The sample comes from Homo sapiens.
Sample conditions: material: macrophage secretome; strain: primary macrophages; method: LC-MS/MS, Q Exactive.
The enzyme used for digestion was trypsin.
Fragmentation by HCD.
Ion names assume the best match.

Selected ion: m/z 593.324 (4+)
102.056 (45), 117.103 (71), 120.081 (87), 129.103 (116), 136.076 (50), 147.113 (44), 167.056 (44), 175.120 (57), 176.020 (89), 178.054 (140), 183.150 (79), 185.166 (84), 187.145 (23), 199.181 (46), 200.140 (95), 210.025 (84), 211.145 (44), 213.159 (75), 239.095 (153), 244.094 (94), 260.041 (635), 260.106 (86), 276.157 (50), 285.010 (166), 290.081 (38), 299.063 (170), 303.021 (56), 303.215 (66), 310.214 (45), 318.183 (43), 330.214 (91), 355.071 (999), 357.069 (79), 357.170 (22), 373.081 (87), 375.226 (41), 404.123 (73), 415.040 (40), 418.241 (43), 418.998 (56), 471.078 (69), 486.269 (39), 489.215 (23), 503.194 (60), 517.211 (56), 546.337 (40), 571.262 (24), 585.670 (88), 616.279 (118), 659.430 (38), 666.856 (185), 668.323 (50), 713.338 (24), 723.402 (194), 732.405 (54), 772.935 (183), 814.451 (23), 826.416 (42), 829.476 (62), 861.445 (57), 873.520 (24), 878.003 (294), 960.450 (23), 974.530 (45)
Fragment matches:
147.113 y_1
303.215 y_2
418.241 y_3
546.337 y_4
330.214 y_5 2+
873.520 y_7
666.856 y_11 2+
723.402 y_12 2+
772.935 y_13 2+
829.476 y_14 2+
878.003 y_15 2+
585.670 y_15 3+
260.106 b_2
503.194 b_4
616.279 b_5
713.338 b_6
826.416 b_7
129.103 y_1-H2O
310.214 internal PIV
404.123 internal C[Carbamidomethyl]EN
517.211 internal C[Carbamidomethyl]ENI
102.056 immonium E
Possible peptides:
  VC[Carbamidomethyl]ENIPIVLC[Carbamidomethyl]GNKVDIKDRK	99%
Bonds covered: 13 of 19; From protein: GTP-binding nuclear protein Ran (RAN, P62826)